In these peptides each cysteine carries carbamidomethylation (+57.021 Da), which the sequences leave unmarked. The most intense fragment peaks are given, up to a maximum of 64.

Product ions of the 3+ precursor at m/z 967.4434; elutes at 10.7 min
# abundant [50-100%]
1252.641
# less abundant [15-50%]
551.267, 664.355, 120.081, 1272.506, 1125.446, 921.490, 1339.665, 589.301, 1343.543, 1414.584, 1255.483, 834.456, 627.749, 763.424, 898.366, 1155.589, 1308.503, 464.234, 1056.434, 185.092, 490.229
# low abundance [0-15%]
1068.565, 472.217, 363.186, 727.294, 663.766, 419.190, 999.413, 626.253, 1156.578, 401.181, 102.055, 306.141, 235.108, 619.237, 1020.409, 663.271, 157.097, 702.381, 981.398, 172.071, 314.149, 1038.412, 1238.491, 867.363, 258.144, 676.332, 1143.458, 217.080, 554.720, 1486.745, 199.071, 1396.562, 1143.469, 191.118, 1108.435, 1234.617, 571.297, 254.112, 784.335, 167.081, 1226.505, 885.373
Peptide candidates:
- NGSETHTGNTGSEAAFSPSFSAVISTSEK	99%
PTMs: none
Formula: C121H186N34O49
Theoretical neutral mass: 2899.3108 Da
Precursor mass error: -0.8 ppm
Precursor neutral mass: 2899.308 Da
Assignments: imm. E at 102.06, imm. F at 120.08, int SP-28 at 157.10, int SP-18 at 167.08, b2 at 172.07, int SP at 185.09, int SE-18 at 199.07, int SE at 217.08, int FS at 235.11, y2-18 at 258.14, y3 at 363.19, int EAAF at 419.19, y4 at 464.23, int PSFSA at 490.23, y5 at 551.27, int PSFSAV at 589.30, b6 at 626.25, b13-18(2+) at 627.75, b14-18(2+) at 663.27, b14-17(2+) at 663.77, y6 at 664.36, b7 at 727.29, y7 at 763.42, y8 at 834.46, b9 at 898.37, y9 at 921.49, b10-18 at 981.40, b10 at 999.41, b11-18 at 1038.41, b11 at 1056.43, y10 at 1068.57, b12-18 at 1125.45, b12 at 1143.47, y11 at 1155.59, y12-18 at 1234.62, y12 at 1252.64, b13-17 at 1255.48, b13 at 1272.51, y13 at 1339.67, b14 at 1343.54, b15-18 at 1396.56, b15 at 1414.58, y14 at 1486.75

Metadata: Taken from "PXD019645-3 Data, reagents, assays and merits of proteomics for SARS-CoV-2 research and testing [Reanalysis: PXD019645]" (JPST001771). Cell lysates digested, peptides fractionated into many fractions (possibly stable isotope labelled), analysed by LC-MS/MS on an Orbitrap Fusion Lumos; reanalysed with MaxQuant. The sample: material: cells. The digestion used trypsin. The mass spectrometer used for acquisition was Orbitrap Fusion Lumos.